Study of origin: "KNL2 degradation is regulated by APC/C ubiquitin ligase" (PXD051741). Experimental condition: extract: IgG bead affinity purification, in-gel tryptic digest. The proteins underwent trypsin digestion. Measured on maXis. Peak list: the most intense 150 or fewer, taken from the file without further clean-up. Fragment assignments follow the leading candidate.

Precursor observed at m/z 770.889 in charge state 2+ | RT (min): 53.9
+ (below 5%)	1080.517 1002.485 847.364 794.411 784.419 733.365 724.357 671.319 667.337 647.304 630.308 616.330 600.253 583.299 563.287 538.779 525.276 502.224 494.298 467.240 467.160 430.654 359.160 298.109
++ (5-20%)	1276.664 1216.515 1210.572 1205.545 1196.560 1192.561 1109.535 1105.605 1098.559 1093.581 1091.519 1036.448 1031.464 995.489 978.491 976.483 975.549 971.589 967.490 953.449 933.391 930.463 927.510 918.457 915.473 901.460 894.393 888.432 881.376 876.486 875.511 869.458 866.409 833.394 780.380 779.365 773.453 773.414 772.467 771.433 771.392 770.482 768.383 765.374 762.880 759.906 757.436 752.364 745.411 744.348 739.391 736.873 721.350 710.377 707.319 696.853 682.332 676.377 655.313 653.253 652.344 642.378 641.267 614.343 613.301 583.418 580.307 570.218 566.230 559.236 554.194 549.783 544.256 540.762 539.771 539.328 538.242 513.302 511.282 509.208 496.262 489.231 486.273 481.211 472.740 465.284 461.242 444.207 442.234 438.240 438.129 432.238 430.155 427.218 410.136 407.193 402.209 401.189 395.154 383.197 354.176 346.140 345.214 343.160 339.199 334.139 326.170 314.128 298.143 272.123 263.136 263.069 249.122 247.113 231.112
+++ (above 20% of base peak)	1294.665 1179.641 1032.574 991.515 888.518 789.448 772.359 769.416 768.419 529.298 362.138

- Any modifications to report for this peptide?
  Yes, this peptide has oxidation on M2.

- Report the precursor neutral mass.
  Computed: 1539.763 Da. Method: (m/z − 1.00728) × 2.

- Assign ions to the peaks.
  b2 (247.113) | M(+15.99)D internal (263.069) | a3 (334.139) | y3 (345.214) | b3 (362.138) | M(+15.99)DF internal (410.136) | M(+15.99)DFG internal (467.160) | a4 (481.211) | b4 (509.208) | y5-H2O (511.282) | y5 (529.298) | b5 (566.230) | y6 (642.378) | b6 (653.253) | y13^2 (721.350) | y7 (789.448) | b8-H2O (881.376) | y8 (888.518) | y9 (975.549) | y10 (1032.574) | b10-H2O (1091.519) | b10 (1109.535) | y11 (1179.641) | b11 (1196.560) | y12-H2O (1276.664) | y12 (1294.665)

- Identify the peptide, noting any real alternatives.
  1. VM(+15.99)DFGSVFLPSPTK | very high

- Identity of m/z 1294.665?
  mz=1294.665; ion=y12; description=the last 12 residues (DFGSVFLPSPTK), charge 1+